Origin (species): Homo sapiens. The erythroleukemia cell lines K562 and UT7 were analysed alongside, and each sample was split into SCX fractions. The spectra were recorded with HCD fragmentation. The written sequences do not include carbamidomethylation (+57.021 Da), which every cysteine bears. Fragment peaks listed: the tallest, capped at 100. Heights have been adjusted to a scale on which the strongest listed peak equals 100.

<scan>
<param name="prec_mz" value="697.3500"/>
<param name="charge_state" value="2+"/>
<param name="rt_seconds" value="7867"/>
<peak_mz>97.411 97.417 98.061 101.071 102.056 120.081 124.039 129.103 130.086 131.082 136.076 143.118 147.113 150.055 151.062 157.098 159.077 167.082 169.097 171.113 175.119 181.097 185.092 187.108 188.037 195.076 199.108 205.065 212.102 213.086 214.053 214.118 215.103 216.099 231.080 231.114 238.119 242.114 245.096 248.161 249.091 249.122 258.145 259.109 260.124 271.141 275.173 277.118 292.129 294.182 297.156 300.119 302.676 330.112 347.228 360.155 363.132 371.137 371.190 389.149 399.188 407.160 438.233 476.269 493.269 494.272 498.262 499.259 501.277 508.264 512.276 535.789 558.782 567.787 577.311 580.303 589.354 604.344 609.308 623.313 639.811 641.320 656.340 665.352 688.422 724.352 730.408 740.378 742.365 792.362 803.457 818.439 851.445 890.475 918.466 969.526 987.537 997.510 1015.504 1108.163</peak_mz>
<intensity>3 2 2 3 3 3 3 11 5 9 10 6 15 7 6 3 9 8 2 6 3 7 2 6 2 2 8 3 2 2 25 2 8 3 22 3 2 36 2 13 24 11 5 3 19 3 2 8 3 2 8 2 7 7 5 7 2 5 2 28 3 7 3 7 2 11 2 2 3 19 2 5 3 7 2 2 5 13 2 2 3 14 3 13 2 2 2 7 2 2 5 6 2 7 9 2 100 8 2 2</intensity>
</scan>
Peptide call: SATM[Oxidation]PSDVLEVTK
Chance of being right: 99%
Molecular formula: C58H100N14O23S
Explained intensity: 57%
From protein: Eukaryotic initiation factor 4A-I (EIF4A1, P60842)
Location: 213-225
Organism: Homo sapiens
Fragment annotation: 102.056: immonium E; 129.103: y1-H2O; 130.086: y1-NH3; 131.082: a2; 147.113: y1; 157.098: internal PS-CO; 159.077: b2; 167.082: internal PS-H2O; 185.092: internal PS; 187.108: internal DV-CO; 215.103: internal DV; 231.080: internal TM[Oxidation]-H2O; 242.114: b3-H2O; 245.096: internal M[Oxidation]P; 248.161: y2; 249.091: internal TM[Oxidation]; 260.124: b3; 300.119: internal PSD; 347.228: y3; 389.149: b4-H2O; 399.188: internal PSDV; 407.160: b4; 476.269: y4; 494.272: y9^2+; 535.789: y10-CH4SO^2+; 558.782: y10-H2O^2+; 567.787: y10^2+; 589.354: y5; 609.308: y11-H2O^2+; 665.352: precursor-CH4SO^2+; 688.422: y6; 803.457: y7; 890.475: y8; 969.526: y9-H2O; 987.537: y9